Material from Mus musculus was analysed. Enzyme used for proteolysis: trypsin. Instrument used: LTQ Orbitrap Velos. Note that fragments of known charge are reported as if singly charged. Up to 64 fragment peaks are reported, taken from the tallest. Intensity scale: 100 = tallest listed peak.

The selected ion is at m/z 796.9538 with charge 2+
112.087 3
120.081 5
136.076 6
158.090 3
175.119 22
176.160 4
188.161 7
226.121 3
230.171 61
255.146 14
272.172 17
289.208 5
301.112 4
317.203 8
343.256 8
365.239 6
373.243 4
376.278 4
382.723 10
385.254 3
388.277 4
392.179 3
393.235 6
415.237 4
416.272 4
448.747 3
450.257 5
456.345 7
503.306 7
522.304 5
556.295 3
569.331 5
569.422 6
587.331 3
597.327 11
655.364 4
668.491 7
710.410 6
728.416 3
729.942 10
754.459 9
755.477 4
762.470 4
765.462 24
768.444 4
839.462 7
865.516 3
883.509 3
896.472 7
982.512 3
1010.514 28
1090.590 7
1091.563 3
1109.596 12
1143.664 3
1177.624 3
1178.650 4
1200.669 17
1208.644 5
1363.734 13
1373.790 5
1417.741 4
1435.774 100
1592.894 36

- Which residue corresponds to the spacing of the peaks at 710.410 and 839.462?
  A gap of 129.052 fits glutamate (E), residue mass 129.043.

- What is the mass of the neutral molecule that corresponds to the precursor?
  First m/z − 1.00728, then × 2: 1591.893 Da.

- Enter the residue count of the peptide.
  A total of 12 residues.

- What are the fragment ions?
  230.17 intact tag | 1010.51 b7 | 175.12 y1 | 272.17 y2 | 1200.67 y11 | 255.15 y2-NH3 | 1109.60 b8 | 597.33 b3 | 754.46 y7 | 896.47 b6 | 839.46 b5 | 365.24 a1 | 710.41 b4 | 393.24 b1 | 136.08 imm Y | 450.26 b2 | 569.33 a3 | 1208.64 b9 | 120.08 imm F | 385.25 y3 | 1143.66 y10 | 883.51 y8 | 158.09 y1-NH3 | 112.09 imm R-NH3 | 1091.56 b8-H2O

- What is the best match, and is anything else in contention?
  [TMT6plex]-YGFIEGNVVIPR
Posterior probability: 0.99
Other possibilities: none